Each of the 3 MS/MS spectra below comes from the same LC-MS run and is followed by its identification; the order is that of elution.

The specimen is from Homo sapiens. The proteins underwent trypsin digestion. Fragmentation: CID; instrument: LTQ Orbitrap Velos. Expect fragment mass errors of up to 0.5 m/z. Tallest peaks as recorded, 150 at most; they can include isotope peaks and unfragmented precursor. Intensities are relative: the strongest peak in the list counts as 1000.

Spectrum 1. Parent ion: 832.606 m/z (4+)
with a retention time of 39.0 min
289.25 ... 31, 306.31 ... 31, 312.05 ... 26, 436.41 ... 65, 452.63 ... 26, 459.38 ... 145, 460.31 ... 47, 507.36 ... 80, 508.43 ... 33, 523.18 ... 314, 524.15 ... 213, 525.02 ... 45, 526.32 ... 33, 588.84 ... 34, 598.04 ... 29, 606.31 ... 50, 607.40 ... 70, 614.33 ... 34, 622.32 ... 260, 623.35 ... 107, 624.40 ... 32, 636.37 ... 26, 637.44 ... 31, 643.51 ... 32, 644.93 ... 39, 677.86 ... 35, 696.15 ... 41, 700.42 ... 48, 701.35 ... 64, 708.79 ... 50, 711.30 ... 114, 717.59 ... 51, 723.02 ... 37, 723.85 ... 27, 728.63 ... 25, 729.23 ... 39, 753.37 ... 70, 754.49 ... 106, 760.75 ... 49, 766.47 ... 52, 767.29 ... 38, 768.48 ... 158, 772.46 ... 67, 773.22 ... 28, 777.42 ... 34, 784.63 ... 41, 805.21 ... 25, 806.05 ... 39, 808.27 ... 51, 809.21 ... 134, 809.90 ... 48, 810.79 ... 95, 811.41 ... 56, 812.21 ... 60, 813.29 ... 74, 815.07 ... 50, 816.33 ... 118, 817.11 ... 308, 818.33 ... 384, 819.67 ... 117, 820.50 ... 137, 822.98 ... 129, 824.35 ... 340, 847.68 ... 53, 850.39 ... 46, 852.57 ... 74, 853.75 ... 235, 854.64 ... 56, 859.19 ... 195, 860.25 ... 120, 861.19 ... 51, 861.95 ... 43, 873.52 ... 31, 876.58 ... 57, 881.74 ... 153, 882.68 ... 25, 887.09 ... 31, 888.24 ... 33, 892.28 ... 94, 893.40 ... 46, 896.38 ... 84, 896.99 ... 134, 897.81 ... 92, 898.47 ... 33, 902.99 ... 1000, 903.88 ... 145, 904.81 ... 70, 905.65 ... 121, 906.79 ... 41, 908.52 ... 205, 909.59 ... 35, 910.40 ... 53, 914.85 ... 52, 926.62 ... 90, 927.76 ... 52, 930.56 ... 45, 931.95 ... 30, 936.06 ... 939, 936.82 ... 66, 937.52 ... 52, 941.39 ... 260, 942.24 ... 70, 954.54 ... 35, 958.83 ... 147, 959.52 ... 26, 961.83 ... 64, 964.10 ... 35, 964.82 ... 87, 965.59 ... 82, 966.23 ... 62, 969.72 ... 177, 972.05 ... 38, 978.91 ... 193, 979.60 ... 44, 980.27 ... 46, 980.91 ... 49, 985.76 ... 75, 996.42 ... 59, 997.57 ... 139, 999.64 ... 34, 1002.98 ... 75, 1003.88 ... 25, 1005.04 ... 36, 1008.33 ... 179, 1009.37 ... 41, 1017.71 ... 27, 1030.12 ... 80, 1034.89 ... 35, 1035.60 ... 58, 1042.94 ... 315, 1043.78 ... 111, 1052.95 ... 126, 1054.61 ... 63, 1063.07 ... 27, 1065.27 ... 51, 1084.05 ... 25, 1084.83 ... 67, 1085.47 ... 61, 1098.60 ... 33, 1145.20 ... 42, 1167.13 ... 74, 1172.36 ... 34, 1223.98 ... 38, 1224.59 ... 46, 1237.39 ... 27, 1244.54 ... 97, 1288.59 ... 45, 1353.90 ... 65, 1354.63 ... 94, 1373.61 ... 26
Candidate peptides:
* RGHNDGEDSLTHTDVSSFQTM(+15.99)DQMVSNM(+15.99)R 0.85
* RGHNDGEDSLTHTDVSSFQTM(+15.99)DQM(+15.99)VSNMR 0.10
Same sequence; the site is what is uncertain.
Theoretical neutral mass: 3326.3987 Da
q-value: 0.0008
Measured neutral mass: 3326.395 Da
What each peak is under the best match: 436.41 y3; 523.18 y4; 622.32 y5; 1244.54 y10; 896.99 y15(2+); 637.44 b6; 766.47 b7; 711.30 b13(2+); 768.48 b14(2+); 818.33 b15(2+); 978.91 b18(2+); 1042.94 b19(2+); 902.99 b24(3+); 936.06 b25(3+); 1354.63 y11-H2O; 809.21 b15-H2O(2+); 969.72 b18-H2O(2+); 881.74 y7 or b8; 623.35 y5 isotope

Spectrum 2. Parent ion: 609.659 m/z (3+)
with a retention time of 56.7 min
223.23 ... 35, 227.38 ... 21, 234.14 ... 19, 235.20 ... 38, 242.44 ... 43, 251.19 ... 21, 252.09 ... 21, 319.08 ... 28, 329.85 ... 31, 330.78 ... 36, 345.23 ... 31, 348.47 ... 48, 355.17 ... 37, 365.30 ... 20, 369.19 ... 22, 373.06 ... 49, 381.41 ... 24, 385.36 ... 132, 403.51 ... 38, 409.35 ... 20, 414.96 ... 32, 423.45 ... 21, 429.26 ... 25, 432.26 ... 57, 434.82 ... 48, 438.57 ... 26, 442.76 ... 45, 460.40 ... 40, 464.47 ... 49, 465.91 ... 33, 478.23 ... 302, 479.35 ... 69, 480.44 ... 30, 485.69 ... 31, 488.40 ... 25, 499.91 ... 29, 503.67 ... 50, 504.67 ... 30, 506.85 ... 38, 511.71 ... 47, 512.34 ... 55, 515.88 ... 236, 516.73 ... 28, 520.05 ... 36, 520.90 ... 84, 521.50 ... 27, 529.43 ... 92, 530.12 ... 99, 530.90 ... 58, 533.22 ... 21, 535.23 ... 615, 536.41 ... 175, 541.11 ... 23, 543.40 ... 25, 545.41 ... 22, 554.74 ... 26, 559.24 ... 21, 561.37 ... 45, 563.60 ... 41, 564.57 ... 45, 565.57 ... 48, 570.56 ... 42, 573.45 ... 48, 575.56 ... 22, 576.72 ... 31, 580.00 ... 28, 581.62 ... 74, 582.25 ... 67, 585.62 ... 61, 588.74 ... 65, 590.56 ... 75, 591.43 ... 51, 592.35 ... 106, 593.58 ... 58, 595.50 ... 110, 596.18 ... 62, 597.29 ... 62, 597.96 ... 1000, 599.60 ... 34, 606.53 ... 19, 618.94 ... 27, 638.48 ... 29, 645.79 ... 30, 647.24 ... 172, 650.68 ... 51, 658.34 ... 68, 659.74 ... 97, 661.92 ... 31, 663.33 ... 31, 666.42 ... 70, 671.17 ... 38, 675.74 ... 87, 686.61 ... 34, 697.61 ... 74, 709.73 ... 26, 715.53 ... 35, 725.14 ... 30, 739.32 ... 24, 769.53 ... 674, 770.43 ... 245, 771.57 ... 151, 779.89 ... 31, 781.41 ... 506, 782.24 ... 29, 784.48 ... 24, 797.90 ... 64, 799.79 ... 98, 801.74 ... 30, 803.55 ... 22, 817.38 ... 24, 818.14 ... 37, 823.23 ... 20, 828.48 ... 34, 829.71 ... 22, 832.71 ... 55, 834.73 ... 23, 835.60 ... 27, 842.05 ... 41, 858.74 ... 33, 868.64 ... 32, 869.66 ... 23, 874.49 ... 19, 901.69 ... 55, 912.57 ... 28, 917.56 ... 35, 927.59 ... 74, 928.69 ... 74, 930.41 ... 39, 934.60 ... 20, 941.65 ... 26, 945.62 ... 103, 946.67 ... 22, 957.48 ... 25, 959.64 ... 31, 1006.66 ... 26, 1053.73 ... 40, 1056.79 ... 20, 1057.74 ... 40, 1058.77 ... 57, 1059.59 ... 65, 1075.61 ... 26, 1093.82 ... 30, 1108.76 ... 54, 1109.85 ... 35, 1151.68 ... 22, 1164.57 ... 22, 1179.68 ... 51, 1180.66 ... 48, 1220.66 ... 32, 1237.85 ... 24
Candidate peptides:
* IKWTEISTVYAGPFSK 0.99
Theoretical neutral mass: 1825.9614 Da
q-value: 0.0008
Measured neutral mass: 1825.955 Da
What each peak is: 234.14 y2; 381.41 y3; 478.23 y4; 535.23 y5; 606.53 y6; 769.53 y7; 385.36 y7(2+); 868.64 y8; 529.43 b4; 959.64 b8; 1058.77 b9; 530.12 b9(2+); 647.24 b11(2+); 675.74 b12(2+); 520.90 b9-H2O(2+); 479.35 y4 isotope; 536.41 y5 isotope; 770.43 y7 isotope

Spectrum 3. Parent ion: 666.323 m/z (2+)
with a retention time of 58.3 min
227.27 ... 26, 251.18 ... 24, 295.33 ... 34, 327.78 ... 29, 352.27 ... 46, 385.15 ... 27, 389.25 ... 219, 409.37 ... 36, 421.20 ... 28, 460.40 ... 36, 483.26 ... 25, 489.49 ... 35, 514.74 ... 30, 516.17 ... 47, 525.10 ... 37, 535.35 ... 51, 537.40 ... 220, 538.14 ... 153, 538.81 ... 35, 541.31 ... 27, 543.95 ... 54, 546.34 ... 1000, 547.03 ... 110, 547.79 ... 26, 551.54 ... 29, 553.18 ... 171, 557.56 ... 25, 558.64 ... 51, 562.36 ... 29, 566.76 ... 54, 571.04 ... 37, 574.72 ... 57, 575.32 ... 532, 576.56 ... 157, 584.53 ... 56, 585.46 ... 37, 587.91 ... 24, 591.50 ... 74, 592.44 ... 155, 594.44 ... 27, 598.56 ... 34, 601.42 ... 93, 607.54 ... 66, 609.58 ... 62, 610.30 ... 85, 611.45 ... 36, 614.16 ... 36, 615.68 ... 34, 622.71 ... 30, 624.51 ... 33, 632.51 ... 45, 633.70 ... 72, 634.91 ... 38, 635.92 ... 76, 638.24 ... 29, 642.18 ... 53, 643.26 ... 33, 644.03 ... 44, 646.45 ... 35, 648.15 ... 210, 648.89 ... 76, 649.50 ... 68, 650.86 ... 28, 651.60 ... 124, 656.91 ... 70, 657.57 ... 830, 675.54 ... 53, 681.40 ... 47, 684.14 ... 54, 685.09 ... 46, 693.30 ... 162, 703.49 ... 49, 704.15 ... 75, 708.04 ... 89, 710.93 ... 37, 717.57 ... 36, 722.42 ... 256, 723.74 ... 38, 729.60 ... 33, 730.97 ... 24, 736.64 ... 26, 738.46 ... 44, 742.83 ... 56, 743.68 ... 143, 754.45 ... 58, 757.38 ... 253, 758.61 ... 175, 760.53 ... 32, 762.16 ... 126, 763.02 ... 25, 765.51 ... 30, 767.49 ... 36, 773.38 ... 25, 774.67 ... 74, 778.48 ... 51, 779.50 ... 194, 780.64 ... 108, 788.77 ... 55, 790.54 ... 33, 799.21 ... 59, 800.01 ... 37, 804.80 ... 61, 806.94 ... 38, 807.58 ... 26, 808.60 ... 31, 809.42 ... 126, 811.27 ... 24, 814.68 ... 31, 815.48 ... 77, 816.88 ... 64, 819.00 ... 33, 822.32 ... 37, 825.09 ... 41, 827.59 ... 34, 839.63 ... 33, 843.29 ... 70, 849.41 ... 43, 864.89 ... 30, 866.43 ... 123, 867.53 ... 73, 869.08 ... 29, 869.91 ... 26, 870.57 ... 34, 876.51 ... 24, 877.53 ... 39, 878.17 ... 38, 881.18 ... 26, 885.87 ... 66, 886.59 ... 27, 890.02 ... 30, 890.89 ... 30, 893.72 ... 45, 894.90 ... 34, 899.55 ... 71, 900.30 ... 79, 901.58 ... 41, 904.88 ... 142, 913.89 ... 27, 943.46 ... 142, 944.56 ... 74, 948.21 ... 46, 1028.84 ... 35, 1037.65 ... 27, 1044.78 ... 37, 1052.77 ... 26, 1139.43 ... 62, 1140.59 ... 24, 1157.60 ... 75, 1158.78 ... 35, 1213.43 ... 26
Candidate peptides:
* (-17.03)-QEPQSGFWTLR 0.99
Theoretical neutral mass: 1330.6306 Da
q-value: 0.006
Measured neutral mass: 1330.631 Da
What each peak is: 389.25 y3; 575.32 y4; 722.42 y5; 779.50 y6; 866.43 y7; 546.34 y9(2+); 553.18 b5; 610.30 b6; 757.38 b7; 943.46 b8; 1157.60 b10; 849.41 y7-NH3; 537.40 y9-H2O(2+); 657.57 precursor-H2O(2+); 611.45 b6 isotope; 780.64 y6 isotope; 867.53 y7 isotope; 944.56 b8 isotope; 1158.78 b10 isotope